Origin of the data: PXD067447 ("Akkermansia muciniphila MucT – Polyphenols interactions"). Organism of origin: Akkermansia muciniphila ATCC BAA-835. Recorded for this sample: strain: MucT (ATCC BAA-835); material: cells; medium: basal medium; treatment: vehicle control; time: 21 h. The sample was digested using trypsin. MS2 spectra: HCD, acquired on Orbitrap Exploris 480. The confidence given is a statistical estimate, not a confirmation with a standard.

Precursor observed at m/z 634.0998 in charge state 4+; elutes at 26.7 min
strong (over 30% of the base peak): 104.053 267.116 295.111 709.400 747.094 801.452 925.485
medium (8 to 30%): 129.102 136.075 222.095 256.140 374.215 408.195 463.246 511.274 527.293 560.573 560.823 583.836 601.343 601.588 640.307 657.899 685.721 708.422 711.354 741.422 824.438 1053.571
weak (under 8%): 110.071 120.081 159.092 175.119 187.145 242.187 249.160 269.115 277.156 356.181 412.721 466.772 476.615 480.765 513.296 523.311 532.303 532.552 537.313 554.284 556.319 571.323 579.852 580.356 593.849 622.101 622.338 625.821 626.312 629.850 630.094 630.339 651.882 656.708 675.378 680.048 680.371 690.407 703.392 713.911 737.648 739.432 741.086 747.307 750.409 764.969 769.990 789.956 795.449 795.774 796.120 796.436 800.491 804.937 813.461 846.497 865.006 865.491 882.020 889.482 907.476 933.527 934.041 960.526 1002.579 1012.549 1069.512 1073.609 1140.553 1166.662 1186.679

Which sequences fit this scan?
MYLASQRKEFILKTLAEHGAAR (confidence 0.99)

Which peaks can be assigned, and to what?
104.05 -> imm. M, 110.07 -> imm. H, 120.08 -> imm. F, 136.08 -> imm. Y, 175.12 -> y1, 242.19 -> internal LK, 249.16 -> internal YL-CO, 256.14 -> y5++, 267.12 -> a2, 277.16 -> internal YL, 295.11 -> b2, 356.18 -> y7++, 374.22 -> y4, 408.20 -> b3, 412.72 -> y8++, 463.25 -> y9++, 511.27 -> y5, 527.29 -> y10++, 532.30 -> y19++++, 532.55 -> y19++++ 13C, 554.28 -> b9++, 560.57 -> y20++++, 560.82 -> y20++++ 13C, 583.84 -> y11++, 656.71 -> y17+++, 685.72 -> y18+++, 709.40 -> y19+++, 711.35 -> y7, 713.91 -> y13++, 747.09 -> y20+++, 796.44 -> b13-NH3++, 801.45 -> y21+++, 824.44 -> y8, 907.48 -> y9-H2O, 925.49 -> y9, 1053.57 -> y10, 1166.66 -> y11